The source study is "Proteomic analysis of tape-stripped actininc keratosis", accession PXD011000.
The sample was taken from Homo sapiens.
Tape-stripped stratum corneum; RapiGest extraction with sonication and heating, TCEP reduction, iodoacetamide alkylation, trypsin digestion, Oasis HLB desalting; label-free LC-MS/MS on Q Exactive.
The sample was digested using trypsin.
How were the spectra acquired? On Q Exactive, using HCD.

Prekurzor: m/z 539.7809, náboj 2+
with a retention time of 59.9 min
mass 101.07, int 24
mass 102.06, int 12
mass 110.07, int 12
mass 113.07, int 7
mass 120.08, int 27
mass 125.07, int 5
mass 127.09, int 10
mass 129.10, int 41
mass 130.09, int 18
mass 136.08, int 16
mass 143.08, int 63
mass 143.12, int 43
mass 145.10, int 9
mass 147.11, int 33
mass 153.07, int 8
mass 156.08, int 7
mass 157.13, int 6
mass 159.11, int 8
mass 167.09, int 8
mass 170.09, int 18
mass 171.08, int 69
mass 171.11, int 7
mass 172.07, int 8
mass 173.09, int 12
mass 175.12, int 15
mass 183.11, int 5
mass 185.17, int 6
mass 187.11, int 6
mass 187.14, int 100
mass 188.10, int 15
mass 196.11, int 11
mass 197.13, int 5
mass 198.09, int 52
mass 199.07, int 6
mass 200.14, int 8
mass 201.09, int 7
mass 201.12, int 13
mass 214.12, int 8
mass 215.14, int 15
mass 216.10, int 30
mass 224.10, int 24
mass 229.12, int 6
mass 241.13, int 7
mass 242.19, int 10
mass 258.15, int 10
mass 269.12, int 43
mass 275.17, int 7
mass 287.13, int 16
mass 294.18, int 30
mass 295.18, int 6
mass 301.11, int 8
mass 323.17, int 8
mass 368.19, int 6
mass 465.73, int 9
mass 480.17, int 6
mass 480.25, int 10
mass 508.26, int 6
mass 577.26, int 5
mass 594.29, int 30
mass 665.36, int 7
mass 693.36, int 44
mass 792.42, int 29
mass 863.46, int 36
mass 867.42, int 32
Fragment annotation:
y1: 147.11
y2: 294.18
y4: 480.25
y5: 594.29
y6: 693.36
y7: 792.42
y8: 863.46
b2: 216.10
b3: 287.13
y1-H2O: 129.10
y1-NH3: 130.09
y5-NH3: 577.26
b2-H2O: 198.09
b3-H2O: 269.12
b4-H2O: 368.19
a2: 188.10
internal NGE: 301.11
imm E: 102.06
imm F: 120.08
Best match: (+57.02)-GTAVVNGEFK (0.65); or none of these (0.35)
Observed mass: 1077.547 Da